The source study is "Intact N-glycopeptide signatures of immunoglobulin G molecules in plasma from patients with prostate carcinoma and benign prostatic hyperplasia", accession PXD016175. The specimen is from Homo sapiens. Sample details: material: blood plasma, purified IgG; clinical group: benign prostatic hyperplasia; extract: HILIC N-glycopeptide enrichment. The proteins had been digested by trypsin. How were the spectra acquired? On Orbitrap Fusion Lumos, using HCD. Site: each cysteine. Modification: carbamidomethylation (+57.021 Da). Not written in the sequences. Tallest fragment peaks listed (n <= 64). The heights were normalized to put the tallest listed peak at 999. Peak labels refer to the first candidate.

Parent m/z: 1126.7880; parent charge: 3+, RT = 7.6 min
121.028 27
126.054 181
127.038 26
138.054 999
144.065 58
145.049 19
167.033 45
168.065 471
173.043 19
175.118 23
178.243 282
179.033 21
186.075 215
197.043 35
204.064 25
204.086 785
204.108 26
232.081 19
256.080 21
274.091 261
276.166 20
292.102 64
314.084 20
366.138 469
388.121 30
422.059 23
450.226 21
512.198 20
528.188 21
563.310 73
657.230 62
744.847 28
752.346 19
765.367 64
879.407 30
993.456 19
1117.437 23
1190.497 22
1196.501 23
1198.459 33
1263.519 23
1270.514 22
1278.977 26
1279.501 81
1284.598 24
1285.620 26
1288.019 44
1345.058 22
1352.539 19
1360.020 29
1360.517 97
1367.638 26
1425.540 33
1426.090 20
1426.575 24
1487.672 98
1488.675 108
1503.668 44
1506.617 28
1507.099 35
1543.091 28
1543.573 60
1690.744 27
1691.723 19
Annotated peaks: {"y1 +R": 175.118, "y2 +T": 276.166, "y4 +SS": 450.226, "y5 +I": 563.310, "y7 +SD": 765.367, "y8 +N": 879.407, "y9 +N": 993.456, "HexNAc fragment oxonium": 138.054, "HexNAc fragment oxonium": 144.065, "HexNAc-2H2O oxonium": 168.065, "HexNAc-H2O oxonium": 186.075, "HexNAc oxonium": 204.086, "HexHexNAc oxonium": 366.138, "HexHexNAcFuc oxonium": 512.198, "Hex2HexNAc oxonium": 528.188, "Y0": 1284.598, "Y1": 1487.672, "Y2": 1690.744, "Y1 13C": 1488.675}
Leading candidate: YKNNSDISSTR, glycosylated (about 2093 Da of glycan, composition uncertain), taking the precursor as the M+1 isotope peak
Posterior probability: 90%
Observed mass: 3377.342 Da